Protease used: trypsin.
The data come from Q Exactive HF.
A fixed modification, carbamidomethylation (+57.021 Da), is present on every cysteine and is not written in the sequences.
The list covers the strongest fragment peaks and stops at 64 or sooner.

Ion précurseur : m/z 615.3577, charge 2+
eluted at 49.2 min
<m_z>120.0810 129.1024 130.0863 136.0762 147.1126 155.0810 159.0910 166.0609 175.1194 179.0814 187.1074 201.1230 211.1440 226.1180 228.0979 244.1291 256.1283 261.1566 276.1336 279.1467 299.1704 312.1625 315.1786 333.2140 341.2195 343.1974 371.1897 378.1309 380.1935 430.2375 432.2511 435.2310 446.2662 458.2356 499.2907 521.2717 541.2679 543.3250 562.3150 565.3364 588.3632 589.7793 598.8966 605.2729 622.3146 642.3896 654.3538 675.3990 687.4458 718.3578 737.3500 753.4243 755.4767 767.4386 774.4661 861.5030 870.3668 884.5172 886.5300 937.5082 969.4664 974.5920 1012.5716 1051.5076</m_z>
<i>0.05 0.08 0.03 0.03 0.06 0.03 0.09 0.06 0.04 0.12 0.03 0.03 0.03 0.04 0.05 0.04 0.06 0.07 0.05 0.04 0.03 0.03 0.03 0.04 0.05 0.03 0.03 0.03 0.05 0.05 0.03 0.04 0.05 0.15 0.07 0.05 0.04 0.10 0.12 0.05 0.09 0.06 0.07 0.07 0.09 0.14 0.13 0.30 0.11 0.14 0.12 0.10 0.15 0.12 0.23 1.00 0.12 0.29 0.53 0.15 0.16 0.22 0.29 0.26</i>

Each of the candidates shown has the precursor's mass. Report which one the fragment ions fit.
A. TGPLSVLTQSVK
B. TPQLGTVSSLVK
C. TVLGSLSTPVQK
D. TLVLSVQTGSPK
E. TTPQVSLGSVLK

A, i.e. TGPLSVLTQSVK. The b and y ion matches total 8 for A, 1 for B, 2 for C, 1 for D and 1 for E.

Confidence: 99%
Interpreted peaks:
ion	m/z
y1-H2O	129.1024
y1-NH3	130.0863
y1	147.1126
b3	256.1283
y3	333.2140
internal LTQ	343.1974
y5	562.3150
y6	675.3990
y7	774.4661
y8	861.5030
y9	974.5920